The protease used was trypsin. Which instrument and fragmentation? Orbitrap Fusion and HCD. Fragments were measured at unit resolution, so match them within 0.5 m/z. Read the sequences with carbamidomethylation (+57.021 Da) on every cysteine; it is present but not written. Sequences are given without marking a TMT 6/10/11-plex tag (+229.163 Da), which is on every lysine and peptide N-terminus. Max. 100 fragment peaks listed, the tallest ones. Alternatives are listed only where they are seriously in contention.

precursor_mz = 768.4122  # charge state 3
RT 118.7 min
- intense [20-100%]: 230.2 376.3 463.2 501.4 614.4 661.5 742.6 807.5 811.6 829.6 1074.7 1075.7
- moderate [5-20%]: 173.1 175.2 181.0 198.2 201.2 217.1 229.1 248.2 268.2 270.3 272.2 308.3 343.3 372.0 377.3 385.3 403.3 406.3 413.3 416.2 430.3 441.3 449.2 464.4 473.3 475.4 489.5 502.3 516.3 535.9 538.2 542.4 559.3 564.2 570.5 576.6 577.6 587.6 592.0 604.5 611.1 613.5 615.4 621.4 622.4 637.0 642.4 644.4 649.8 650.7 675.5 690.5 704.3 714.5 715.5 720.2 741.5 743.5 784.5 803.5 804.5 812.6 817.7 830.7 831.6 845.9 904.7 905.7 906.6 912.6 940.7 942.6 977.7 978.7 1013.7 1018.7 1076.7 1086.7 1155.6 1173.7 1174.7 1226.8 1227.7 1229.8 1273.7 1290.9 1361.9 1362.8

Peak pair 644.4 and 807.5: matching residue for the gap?
The residue matching the gap of 163.1 is tyrosine (Y), residue mass 163.1.

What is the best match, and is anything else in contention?
AEALQSIATDPGLYQMLPR
Confidence in the match: secure
Other possibilities: none

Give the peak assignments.
175.2 is y1, 272.2 is y2, 385.3 is y3, 430.3 is b2, 489.5 is y8++, 501.4 is b3, 502.3 is b3 13C, 516.3 is y4, 538.2 is y9++, 614.4 is b4, 637.0 is y11-H2O++, 644.4 is y5, 742.6 is b5, 743.5 is b5 13C, 807.5 is y6, 811.6 is b6-H2O, 829.6 is b6, 942.6 is b7, 977.7 is y8, 978.7 is y8 13C, 1013.7 is b8, 1074.7 is y9, 1075.7 is y9 13C, 1229.8 is b10, 1273.7 is y11-NH3, 1290.9 is y11, 1361.9 is y12, 1362.8 is y12 13C

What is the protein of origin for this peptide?
Transcription initiation factor TFIID subunit 6 (TAF6, P49848), residues 240 to 258.